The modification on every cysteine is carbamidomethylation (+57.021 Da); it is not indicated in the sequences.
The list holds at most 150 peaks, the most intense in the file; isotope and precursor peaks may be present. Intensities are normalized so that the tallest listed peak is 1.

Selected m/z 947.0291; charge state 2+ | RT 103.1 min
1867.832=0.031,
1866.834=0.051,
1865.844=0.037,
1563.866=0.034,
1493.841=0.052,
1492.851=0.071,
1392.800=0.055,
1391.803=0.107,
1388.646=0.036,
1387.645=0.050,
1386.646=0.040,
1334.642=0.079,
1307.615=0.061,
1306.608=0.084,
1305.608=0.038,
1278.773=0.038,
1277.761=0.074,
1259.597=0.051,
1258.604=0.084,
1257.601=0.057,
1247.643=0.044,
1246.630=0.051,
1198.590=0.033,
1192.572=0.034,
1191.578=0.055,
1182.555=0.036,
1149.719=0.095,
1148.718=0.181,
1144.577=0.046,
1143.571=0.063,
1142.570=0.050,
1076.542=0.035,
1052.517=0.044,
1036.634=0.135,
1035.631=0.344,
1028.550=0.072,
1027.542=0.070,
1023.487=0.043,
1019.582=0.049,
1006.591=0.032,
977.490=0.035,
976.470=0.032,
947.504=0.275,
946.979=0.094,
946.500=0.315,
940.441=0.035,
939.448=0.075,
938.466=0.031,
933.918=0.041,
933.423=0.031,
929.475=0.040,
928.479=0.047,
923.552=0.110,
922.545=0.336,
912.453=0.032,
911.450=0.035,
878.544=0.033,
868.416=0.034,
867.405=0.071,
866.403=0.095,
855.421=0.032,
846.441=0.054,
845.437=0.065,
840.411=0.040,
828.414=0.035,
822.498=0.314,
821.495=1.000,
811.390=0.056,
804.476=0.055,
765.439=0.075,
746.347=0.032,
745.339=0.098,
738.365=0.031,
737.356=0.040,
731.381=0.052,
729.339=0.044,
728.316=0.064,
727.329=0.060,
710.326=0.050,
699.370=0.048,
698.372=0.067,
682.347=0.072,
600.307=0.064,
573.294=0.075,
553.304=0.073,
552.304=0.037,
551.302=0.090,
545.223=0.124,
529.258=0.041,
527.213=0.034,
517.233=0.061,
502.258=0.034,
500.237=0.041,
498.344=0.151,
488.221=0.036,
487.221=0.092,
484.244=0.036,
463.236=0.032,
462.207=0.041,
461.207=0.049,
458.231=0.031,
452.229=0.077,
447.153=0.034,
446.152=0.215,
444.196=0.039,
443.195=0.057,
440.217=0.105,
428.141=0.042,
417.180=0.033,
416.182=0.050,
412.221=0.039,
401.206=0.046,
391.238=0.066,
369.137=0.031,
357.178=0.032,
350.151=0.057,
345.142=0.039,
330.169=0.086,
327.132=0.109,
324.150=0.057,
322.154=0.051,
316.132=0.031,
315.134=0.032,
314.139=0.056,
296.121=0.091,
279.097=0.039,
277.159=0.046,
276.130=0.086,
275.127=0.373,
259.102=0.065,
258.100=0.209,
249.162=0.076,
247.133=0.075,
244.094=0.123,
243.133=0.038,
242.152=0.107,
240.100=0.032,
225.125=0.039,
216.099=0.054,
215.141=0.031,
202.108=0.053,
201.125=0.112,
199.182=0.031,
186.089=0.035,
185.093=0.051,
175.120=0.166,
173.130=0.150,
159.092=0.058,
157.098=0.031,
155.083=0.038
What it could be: {"TVEATNEILTPPEPLIR": "high, 99%"}
Mods: none | Chemical formula: C84H141N21O28 | Theoretical neutral mass: 1892.0255 Da | Error: +9.6 ppm | Intensity explained: 37% | Bonds covered: 11 of 16 | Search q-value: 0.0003 | Protein: Uncharacterized protein (A0A8R1WHV7) | Position in protein: 260-276 | Precursor neutral mass: 1892.044 Da | Stretches of unproven order: T1-V2, P11-E13, P14-I16
Labelled peaks: 175.120 y1, 498.344 y4, 821.495 y7, 922.545 y8, 1035.631 y9, 1148.718 y10, 1277.761 y11, 1391.803 y12, 1492.851 y13, 201.125 b2, 330.169 b3, 401.206 b4, 502.258 b5, 745.339 b7, 804.476 y7-NH3, 484.244 b5-H2O, 727.329 b7-H2O, 728.316 b7-NH3, 840.411 b8-H2O, 173.130 a2, 327.132 int(TNE-H2O), 345.142 int(TNE), 357.178 int(NEI), 416.182 int(EATN), 458.231 int(TNEI), 746.347 b7 13C, 822.498 y7 13C, 923.552 y8 13C, 1036.634 y9 13C, 1149.719 y10 13C, 1278.773 y11 13C, 1392.800 y12 13C

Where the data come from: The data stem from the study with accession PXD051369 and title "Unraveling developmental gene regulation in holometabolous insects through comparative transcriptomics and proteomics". This one is from Bombyx mori. The sample: material: whole animal; time: egg, freshly laid (white); stage: egg. Cleaved with trypsin. Spectra from Orbitrap Exploris 480, fragmentation method HCD.